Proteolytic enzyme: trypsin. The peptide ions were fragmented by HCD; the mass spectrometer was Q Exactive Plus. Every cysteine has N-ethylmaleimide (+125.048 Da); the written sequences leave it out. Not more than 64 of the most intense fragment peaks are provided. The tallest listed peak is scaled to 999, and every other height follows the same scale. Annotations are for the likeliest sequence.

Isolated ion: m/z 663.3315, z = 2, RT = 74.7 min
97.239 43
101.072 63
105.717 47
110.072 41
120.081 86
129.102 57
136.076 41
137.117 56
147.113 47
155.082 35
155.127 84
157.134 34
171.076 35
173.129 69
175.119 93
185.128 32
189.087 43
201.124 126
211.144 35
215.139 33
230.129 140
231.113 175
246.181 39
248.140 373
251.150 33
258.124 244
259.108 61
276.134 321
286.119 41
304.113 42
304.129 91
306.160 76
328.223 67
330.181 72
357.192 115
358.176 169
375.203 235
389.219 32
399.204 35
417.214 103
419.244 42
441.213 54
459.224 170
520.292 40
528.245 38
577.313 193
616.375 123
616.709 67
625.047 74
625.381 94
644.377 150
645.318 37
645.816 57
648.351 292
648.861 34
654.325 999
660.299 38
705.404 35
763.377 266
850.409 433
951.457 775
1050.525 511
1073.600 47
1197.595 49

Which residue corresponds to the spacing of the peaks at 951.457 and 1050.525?
The step is 99.068; valine (V) has residue mass 99.068 and matches it.

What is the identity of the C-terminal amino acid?
Arginine (R).

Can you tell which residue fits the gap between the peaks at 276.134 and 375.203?
A difference of 99.069 is observed; it matches valine (V), residue mass 99.068.

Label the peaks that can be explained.
y1 +R	175.119
y2 +M	306.160
y3 +I	419.244
y4 +T	520.292
y5 +G	577.313
y6 +A	648.351
y7 +D	763.377
y8 +S	850.409
y9 +T	951.457
y10 +V	1050.525
y11 +F	1197.595
b2 +QF	276.134
b3 +V	375.203
b2-H2O	258.124
b2-NH3	259.108
b3-H2O	357.192
b3-NH3	358.176
b4-NH3	459.224
b6-H2O	660.299
a1	101.072
a2	248.140
p-H2O++	654.325
internal TS-H2O	171.076
internal VT-CO	173.129
internal TS	189.087
internal VT	201.124
internal TI	215.139
internal TSD	304.113
imm F	120.081

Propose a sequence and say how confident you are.
QFVTSDAGTIMR
Certainty: 99%

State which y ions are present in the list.
y1, y2, y3, y4, y5, y6, y7, y8, y9, y10 and y11.

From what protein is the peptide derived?
T-complex protein 1 subunit theta (CCT8, Q7K3J0), residues 63 to 74.